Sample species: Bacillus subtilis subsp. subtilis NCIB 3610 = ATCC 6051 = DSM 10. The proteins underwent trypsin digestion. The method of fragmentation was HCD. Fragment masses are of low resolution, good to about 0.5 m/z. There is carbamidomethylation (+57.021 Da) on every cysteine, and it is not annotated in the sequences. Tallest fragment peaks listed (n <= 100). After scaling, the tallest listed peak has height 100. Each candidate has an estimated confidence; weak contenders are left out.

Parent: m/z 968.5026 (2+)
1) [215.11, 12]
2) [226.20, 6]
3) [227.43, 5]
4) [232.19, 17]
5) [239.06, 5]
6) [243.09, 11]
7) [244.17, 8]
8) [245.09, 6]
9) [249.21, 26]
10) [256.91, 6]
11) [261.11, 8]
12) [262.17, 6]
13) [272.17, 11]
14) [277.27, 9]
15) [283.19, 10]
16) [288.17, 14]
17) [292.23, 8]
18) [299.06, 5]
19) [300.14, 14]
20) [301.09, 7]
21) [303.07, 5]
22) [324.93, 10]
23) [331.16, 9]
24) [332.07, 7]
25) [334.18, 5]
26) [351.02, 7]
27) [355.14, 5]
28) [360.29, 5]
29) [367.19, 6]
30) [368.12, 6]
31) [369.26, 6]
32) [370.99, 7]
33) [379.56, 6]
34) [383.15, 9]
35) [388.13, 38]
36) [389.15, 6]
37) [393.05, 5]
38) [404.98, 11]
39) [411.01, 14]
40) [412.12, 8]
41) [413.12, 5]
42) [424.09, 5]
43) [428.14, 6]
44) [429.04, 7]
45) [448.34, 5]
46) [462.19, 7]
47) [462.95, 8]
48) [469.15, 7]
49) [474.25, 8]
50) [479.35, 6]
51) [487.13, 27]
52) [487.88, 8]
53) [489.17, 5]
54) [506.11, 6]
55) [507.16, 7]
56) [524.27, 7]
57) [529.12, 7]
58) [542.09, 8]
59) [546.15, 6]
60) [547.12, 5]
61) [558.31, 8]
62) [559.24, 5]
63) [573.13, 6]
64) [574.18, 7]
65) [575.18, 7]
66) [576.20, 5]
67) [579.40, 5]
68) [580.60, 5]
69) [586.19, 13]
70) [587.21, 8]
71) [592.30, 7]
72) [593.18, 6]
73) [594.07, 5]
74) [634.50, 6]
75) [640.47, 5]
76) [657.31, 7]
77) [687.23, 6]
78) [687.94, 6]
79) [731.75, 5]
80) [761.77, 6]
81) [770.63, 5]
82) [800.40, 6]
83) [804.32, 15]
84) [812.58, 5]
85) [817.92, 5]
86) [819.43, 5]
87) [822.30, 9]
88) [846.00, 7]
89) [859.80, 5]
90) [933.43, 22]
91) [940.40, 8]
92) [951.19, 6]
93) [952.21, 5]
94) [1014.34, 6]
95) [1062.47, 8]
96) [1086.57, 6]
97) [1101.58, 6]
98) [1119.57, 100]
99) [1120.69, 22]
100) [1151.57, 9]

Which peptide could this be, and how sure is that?
LYQNGQIGEEFAVVGVGR (confidence 0.99)

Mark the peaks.
232.19	y2
331.16	y3
388.13	y4
487.13	y5
586.19	y6
657.31	y7
804.32	y8
933.43	y9
1062.47	y10
1119.57	y11
277.27	b2
404.98	b3
215.11	y2-NH3
1101.58	y11-H2O
558.31	b5-H2O
687.23	b6-NH3
800.40	b7-NH3
249.21	a2
389.15	y4 M+1
1120.69	y11 M+1